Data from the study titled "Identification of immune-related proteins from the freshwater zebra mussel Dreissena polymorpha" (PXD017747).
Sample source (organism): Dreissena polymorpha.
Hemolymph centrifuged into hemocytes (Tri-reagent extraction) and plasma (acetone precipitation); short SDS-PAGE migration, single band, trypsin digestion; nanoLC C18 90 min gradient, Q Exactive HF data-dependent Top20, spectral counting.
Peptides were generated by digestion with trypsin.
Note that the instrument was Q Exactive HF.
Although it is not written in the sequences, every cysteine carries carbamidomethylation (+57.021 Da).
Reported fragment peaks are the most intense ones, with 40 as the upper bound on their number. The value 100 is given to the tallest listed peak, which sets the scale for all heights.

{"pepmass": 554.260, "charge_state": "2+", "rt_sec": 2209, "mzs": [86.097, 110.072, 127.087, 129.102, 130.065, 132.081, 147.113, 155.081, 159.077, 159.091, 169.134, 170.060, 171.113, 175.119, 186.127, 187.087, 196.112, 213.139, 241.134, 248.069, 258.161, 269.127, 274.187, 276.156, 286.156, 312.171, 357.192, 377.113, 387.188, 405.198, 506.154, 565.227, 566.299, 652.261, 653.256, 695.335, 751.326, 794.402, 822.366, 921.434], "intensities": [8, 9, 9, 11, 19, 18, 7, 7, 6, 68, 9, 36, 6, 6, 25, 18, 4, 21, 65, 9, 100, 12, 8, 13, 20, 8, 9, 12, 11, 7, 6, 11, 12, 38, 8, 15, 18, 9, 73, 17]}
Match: WVAVSCEEK
Match confidence: very strong, 99%
Mods: only the fixed ones
Molecular formula: C48H74N12O16S
Bonds covered: 8 of 8
Precursor neutral mass: 1106.505 Da
Assignments:
258.161 → a2+
822.366 → y7+
159.091 → imm W
652.261 → y5+
286.156 → b2+
751.326 → y6+
921.434 → y8+
276.156 → y2+
377.113 → internal SCE
565.227 → y4+
129.102 → y1-H2O+
387.188 → y3-H2O+
357.192 → b3+
248.069 → internal SC
405.198 → y3+
147.113 → y1+
506.154 → internal SCEE
171.113 → internal VA